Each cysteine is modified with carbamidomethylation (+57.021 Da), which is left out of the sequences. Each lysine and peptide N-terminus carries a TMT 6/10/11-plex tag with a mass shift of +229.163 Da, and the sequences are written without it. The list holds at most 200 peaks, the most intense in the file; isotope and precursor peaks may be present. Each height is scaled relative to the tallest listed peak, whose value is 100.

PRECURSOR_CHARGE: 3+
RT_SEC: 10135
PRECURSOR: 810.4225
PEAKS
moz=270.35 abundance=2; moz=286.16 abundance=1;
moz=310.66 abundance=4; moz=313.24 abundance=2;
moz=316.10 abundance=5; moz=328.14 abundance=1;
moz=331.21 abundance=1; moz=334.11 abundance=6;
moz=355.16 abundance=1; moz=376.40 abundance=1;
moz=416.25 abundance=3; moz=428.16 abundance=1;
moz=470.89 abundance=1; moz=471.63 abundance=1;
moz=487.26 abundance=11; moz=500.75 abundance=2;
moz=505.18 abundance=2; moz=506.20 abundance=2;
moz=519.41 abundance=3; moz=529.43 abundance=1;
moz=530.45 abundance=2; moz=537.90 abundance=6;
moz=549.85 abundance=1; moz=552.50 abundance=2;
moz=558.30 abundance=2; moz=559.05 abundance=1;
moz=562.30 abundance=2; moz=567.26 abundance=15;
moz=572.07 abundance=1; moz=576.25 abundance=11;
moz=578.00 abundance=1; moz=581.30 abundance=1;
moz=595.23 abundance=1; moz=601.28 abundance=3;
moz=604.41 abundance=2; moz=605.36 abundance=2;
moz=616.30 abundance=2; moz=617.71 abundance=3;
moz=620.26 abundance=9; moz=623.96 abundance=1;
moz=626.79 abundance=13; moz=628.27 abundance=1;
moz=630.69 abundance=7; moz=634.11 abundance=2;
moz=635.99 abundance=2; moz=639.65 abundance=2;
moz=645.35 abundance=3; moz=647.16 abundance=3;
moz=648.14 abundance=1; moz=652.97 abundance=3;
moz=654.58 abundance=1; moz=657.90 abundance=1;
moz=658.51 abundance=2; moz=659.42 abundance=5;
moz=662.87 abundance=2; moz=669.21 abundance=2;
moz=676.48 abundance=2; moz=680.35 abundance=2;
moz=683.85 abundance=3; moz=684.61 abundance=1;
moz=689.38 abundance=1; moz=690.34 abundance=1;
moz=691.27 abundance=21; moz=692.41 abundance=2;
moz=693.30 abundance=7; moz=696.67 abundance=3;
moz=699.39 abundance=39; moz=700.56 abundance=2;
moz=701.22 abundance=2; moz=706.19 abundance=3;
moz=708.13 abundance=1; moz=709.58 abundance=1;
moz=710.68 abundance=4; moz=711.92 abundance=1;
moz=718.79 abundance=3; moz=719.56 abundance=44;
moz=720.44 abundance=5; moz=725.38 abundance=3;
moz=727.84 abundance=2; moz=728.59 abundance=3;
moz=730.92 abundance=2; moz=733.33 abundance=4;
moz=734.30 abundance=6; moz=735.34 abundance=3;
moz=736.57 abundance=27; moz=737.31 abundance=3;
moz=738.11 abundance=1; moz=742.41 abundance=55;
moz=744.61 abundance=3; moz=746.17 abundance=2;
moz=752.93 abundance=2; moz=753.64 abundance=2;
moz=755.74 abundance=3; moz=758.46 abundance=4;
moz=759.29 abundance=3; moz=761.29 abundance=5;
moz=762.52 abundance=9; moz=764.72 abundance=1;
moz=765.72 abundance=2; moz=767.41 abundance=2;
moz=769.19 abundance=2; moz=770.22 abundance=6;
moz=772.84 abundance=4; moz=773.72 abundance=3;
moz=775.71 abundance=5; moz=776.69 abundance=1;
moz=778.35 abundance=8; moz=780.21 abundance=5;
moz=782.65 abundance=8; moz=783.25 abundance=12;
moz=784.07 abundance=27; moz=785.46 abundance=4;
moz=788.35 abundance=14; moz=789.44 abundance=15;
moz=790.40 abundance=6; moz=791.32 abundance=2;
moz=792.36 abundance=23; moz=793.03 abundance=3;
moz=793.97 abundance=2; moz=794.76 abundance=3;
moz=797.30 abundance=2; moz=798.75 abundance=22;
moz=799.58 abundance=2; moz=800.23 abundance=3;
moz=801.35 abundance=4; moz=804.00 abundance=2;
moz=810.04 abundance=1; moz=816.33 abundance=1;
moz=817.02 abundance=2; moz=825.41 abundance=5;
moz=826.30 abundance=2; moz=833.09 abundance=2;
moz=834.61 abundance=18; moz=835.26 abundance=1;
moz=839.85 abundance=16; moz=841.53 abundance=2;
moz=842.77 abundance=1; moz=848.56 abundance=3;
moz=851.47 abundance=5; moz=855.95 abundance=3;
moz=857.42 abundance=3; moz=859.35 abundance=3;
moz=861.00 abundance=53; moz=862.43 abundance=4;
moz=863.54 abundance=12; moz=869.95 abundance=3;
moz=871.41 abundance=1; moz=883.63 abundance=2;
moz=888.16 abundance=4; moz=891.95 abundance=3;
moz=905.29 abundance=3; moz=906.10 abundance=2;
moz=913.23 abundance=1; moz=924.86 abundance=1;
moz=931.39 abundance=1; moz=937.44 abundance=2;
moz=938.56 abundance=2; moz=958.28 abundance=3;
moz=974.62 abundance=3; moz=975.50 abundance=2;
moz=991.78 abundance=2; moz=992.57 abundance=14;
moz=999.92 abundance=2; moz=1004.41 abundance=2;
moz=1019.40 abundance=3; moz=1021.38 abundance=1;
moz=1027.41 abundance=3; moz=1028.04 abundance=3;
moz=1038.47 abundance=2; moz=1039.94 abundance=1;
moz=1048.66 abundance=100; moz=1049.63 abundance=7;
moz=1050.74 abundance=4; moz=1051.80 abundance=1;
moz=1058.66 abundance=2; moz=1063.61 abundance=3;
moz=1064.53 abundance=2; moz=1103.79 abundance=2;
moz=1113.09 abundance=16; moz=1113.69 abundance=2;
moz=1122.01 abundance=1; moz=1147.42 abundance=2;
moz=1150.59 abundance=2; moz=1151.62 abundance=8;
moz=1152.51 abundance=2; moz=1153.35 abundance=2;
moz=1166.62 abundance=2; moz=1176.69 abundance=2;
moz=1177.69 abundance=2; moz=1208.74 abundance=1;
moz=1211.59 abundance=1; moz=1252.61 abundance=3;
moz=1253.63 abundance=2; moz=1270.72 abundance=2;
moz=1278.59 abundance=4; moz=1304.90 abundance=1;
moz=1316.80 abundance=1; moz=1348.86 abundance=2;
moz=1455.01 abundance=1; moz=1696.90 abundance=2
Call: TFTTQETITNAETAKEW
P(correct): 0.99
Modified residues: only the fixed ones | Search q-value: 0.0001 | Protein match: Glucose-6-phosphate isomerase (Gpi, Q6P6V0) | Residues: 212-228 | Protein's organism: Rattus norvegicus | Precursor neutral mass: 2428.246 Da | Order taken from the database: T1-E6, T7-I8
Labelled peaks: 334.11 (y2); 567.26 (b8-H2O 2+); 576.25 (b8 2+); 626.79 (b9 2+); 683.85 (b10 2+); 691.27 (y3); 692.41 (y3 13C); 719.56 (b11 2+); 762.52 (y4); 784.07 (b12 2+); 834.61 (b13 2+); 861.00 (b14-H2O 2+); 863.54 (y5); 869.95 (b14 2+); 937.44 (b6); 992.57 (y6); 1048.66 (b15 2+); 1063.61 (y7); 1064.53 (y7 13C); 1113.09 (b16 2+); 1151.62 (b8); 1152.51 (b8 13C); 1252.61 (b9); 1253.63 (b9 13C); 1278.59 (y9)

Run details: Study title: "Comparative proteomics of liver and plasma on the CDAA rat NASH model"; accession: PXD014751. Taxonomy: Rattus norvegicus. Sample details: strain: Han Wistar (RjHan:WI); time: 12 weeks on diet; diet: CDAA and CSAA animals mixed in one TMT plex. Proteins were proteolysed with trypsin. Note that the data were acquired on Orbitrap Fusion Lumos with CID fragmentation. Low-resolution MS/MS; allow 0.5 m/z on fragment masses.